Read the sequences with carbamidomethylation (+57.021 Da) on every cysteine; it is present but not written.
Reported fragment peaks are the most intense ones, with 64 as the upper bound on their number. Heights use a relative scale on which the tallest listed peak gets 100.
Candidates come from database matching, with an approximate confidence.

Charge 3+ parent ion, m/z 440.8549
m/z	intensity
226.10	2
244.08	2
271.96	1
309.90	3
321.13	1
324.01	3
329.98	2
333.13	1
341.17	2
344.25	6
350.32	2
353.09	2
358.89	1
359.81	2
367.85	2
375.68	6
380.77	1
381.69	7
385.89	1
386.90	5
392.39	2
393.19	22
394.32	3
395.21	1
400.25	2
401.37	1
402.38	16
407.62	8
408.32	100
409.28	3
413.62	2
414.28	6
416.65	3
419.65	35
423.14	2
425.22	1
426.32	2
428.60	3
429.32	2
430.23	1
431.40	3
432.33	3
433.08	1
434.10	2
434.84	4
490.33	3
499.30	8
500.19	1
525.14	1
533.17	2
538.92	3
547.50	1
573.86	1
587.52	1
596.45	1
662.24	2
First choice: RS[Phospho]PTHEM[Oxidation]NPR [0.85] or RSPT[Phospho]HEM[Oxidation]NPR [0.10]
Positional isomers that this scan does not fully resolve.
Mods: phosphorylation on S2 and oxidation on M7 | Elemental formula: C49H82N19O20PS | Calculated monoisotopic mass: 1319.5442 Da | Precursor error: -1.0 ppm | Protein match: Opalin (Opalin, Q7M750) | Protein positions: 89-98 | Precursor neutral mass: 1319.543 Da | Order not fixed by the main ion series: R1-S2, P3-T4, E6-R10
Assignments for the leading candidate:
m/z 324.01: b2
m/z 393.19: a3
m/z 400.25: y6 2+
m/z 408.32: parent-H3PO4 3+
m/z 419.65: b7-H3PO4 2+
m/z 499.30: y8 2+
m/z 662.24: y5

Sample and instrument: Species: Mus musculus. Recorded for this sample: material: hippocampus; time: 9 months of age; extract: TiO2-enriched phosphopeptides. Enzymatic digestion was performed using trypsin. The peptide ions were fragmented by CID; the mass spectrometer was LTQ Orbitrap Elite. The fragment scans are low resolution (about ±0.5 m/z).